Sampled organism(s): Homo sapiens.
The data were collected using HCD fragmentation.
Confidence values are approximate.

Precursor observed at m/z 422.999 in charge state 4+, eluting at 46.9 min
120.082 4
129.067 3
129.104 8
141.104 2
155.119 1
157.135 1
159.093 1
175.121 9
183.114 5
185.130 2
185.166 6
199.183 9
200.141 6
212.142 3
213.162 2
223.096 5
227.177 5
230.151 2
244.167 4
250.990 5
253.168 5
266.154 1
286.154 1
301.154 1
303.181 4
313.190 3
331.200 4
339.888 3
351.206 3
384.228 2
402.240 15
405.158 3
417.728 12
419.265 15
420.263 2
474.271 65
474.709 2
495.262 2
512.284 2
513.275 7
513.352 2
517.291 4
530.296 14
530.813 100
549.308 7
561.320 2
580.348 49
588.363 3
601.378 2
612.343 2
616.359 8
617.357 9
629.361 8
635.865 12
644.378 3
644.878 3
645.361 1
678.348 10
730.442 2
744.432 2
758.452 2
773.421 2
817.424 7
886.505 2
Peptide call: KTTAQVLIRFPMQR (99%)
Chemical formula: C75H129N23O19S; Calculated monoisotopic mass: 1687.9556 Da; Bonds covered: 10 of 13; Protein's organism: Homo sapiens; Neutral mass: 1687.967 Da
Fragment ions: y8²⁺ = 530.813, y7²⁺ = 474.271, y9²⁺ = 580.348, b4 = 402.240, b8-H2O²⁺ = 419.265, b5 = 530.296, y10-NH3²⁺ = 635.865, y6²⁺ = 417.728, y5 = 678.348, y1 = 175.121, internal LI-CO = 199.183, b6 = 629.361, b5-NH3 = 513.275, y6-NH3 = 817.424, internal VL-CO = 185.166, internal LI = 227.177, immonium F = 120.082, y2 = 303.181, b3 = 331.200, b2-H2O = 212.142, y10²⁺ iso1 = 644.878, y10²⁺ = 644.378, b3-H2O = 313.190, b5-H2O = 512.284, b6-NH3 = 612.343, b4-H2O = 384.228, internal VL = 213.162, b2 = 230.151, internal TAQ = 301.154, y2-NH3 = 286.154